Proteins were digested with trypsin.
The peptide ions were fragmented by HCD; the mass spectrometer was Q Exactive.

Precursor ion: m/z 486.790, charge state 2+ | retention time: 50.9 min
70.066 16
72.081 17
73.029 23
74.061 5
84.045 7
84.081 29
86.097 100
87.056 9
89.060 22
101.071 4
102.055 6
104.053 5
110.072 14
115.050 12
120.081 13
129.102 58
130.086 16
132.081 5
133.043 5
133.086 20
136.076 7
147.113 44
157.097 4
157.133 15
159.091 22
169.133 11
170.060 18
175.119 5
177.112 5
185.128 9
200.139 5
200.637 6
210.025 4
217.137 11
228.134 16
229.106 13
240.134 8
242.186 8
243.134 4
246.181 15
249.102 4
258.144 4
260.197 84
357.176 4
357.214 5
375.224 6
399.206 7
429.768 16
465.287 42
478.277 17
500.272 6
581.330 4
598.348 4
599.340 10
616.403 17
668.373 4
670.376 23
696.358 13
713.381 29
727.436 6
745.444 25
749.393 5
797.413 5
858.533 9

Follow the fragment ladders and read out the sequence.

The precursor ion at m/z 486.790 carries charge 2+, so its neutral mass is 971.565 Da.

The y ions, taken from the C-terminus, build up from water plus a proton (19.018):
y1 147.113: +128.095 = K
y2 260.197: +113.084 = L/I
y3 375.224: +115.027 = D
y5 616.403: +241.179 = a mass that would fit K + L/I
y6 745.444: +129.041 = E
y7 858.533: +113.089 = L/I
From the final y ion to the full peptide (MH+): 114.04 = possibly N, or G + G

b ions read from the N-terminal end; the starting point is a proton (1.007):
b? 115.050: +114.043 = possibly N, or G + G
b? 228.134: +113.084 = L/I
b? 357.176: +129.042 = E
b? 713.381: +356.205 = unidentified residues
Mass difference, last b ion to MH+ minus H2O: 241.18 = a mass that would fit K + L/I

These steps get as far as (114.043 Da)LE(241.179 Da)DLK, leaving the gaps open. L = Leu or Ile.

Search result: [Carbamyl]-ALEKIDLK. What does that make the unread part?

The gap of 114.043 is [Carbamyl]-A, calculated 114.043.
The gap of 241.179 is KI, calculated 241.179.
The whole peptide comes to 971.565 Da, against 971.565 measured.

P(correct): 90%
Labelled peaks: 147.113 = y1, 260.197 = y2, 375.224 = y3, 616.403 = y5, 745.444 = y6, 858.533 = y7, 429.768 = y7^2, 115.050 = b1, 228.134 = b2, 357.176 = b3, 713.381 = b6, 129.102 = y1-H2O, 130.086 = y1-NH3, 242.186 = y2-H2O, 357.214 = y3-H2O, 727.436 = y6-H2O, 581.330 = b5-NH3, 696.358 = b6-NH3, 87.056 = a1, 200.139 = a2, 478.277 = prec-NH3^2, 240.134 = int EK-H2O, 243.134 = int LE, 258.144 = int EK, 84.045 = E-H2O immonium, 84.081 = K-NH3 immonium, 86.097 = L/I immonium, 102.055 = E immonium